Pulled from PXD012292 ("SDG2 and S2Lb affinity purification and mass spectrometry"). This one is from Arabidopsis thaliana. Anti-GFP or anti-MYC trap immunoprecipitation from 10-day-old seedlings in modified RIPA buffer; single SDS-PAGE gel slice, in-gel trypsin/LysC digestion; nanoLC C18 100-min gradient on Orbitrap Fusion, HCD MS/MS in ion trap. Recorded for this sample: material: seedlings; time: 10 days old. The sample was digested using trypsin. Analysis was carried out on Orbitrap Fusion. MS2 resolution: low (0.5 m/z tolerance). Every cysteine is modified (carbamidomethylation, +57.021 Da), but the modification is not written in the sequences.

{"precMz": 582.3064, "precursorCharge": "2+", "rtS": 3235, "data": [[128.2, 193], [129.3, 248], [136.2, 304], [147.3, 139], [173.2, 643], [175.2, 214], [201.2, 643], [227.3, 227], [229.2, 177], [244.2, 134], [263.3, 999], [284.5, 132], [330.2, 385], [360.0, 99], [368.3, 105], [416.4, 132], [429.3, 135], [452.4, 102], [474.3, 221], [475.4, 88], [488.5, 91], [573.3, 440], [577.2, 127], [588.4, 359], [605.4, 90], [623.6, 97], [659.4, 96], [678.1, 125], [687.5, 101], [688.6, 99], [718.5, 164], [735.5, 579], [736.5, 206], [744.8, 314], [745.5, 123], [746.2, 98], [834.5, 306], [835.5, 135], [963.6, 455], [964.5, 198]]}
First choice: SIEVFGDQIR
Certainty: near certain, 99%
Competing matches: n/a
Mods: none
Order taken from the database: S1-I2, G6-D7, Q8-I9
Ion assignments:
| m/z | ion |
|---|---|
| 173.2 | a2 |
| 175.2 | y1 |
| 201.2 | b2 |
| 330.2 | b3 |
| 368.3 | y6++ |
| 416.4 | y3 |
| 429.3 | b4 |
| 573.3 | p-H2O++ |
| 588.4 | y5 |
| 605.4 | a6 |
| 718.5 | y6-NH3 |
| 735.5 | y6 |
| 736.5 | y6 13C |
| 834.5 | y7 |
| 835.5 | y7 13C |
| 963.6 | y8 |
| 964.5 | y8 13C |